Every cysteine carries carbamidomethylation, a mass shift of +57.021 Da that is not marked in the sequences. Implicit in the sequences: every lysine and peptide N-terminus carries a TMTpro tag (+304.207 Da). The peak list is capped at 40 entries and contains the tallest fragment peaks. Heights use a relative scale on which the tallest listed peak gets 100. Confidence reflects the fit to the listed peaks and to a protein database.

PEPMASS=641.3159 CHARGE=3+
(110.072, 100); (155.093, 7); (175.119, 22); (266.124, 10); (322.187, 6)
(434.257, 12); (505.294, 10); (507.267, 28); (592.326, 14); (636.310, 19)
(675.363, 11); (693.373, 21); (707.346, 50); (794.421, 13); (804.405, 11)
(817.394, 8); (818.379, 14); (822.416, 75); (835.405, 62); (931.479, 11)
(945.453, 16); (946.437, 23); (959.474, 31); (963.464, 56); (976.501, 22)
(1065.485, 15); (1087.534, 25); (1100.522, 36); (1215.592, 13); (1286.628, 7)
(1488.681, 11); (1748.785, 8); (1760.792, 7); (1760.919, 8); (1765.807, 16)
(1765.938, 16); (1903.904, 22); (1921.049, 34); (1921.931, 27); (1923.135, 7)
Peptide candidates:
- EASTEHQQAEANFR	0.99
Modifications: only the fixed ones
Chemical formula: C74[13C]7H125N23[15N]2O29
Monoisotopic mass: 1920.9251 Da
Share of listed intensity explained: 82%
Bond coverage: 12 of 13
Source protein: Ubiquinone biosynthesis O-methyltransferase, mitochondrial (COQ3, A0A9F2KU25)
Position in protein: 339-352
Taxon: Python bivittatus
Order not shown by the fragments: A11-N12
Ion assignments:
m/z 110.072: imm. H
m/z 175.119: y1
m/z 266.124: int HQ
m/z 322.187: y2
m/z 434.257: b1
m/z 505.294: b2
m/z 507.267: y4
m/z 592.326: b3
m/z 636.310: y5
m/z 675.363: b4-H2O
m/z 693.373: b4
m/z 707.346: y6
m/z 794.421: a5
m/z 804.405: b5-H2O
m/z 817.394: y7-H2O
m/z 818.379: y7-NH3
m/z 822.416: b5
m/z 835.405: y7
m/z 931.479: a6
m/z 945.453: y8-H2O
m/z 946.437: y8-NH3
m/z 959.474: b6
m/z 963.464: y8
m/z 1087.534: b7
m/z 1100.522: y9
m/z 1215.592: b8
m/z 1286.628: b9
m/z 1488.681: y13
m/z 1921.931: precursor

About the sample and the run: The biological material was derived from Python bivittatus. Sample details: material: heart ventricle tissue; mixed: pooled feeding timepoints (TMT multiplex). Proteolysis was carried out with trypsin. Instrument | Q Exactive HF-X. Note that fragments of known charge are reported as if singly charged.